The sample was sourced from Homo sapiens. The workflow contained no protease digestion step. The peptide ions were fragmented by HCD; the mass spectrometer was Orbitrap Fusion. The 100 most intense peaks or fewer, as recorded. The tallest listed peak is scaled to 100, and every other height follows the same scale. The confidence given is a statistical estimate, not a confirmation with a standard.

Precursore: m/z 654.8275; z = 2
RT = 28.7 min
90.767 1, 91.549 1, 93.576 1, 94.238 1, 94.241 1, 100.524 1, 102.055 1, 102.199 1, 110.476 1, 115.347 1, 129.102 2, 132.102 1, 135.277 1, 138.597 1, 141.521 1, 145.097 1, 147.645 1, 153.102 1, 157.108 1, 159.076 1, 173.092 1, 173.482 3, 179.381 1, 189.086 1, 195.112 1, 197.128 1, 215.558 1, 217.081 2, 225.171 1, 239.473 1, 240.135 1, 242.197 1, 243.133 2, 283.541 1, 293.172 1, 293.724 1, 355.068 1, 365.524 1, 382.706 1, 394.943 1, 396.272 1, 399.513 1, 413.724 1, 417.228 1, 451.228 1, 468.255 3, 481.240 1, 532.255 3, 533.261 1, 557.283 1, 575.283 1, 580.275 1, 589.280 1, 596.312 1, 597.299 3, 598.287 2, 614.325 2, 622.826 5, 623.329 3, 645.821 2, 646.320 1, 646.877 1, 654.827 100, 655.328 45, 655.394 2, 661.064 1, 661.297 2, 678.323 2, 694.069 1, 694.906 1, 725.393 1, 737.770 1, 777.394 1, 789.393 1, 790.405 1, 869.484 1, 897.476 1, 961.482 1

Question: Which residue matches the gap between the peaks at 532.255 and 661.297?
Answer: The gap comes to 129.042. The residue that fits is glutamate (E), residue mass 129.043.

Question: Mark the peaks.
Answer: [(132.102, "y(1) +L"), (777.394, "y(7)"), (417.228, "b(3) +RIM[Oxidation]"), (532.255, "b(4) +D"), (661.297, "b(5) +E"), (789.393, "b(6) +K"), (961.482, "b(8) +TA"), (481.240, "b(8)^2"), (589.280, "b(10)^2 +SE"), (243.133, "y(2)-H2O"), (468.255, "b(4)-CH4SO"), (597.299, "b(5)-CH4SO"), (725.393, "b(6)-CH4SO"), (897.476, "b(8)-CH4SO"), (580.275, "b(10)-H2O^2"), (242.197, "a(2)"), (622.826, "precursor-CH4SO^2"), (645.821, "precursor-H2O^2"), (654.827, "precursor^2"), (102.055, "imm E"), (533.261, "b(4)+i"), (623.329, "precursor-CH4SO^2+i"), (646.320, "precursor-H2O^2+i"), (655.328, "precursor^2+i")]

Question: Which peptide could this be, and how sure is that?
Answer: RIM[Oxidation]DEKTASEL (secure, 99%)

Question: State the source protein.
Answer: Transcription initiation factor TFIID subunit 5 (TAF5, Q15542), residues 526 to 536.

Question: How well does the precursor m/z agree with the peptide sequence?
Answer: The calculated m/z comes out at 654.8268, for an error of +1.0 ppm.

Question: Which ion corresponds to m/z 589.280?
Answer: That's b(10)^2 at m/z 589.280, in other words the first 10 residues (RIMDEKTASE), charge 2+.

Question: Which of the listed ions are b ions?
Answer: b3, b4, b5, b6, b8 and b10.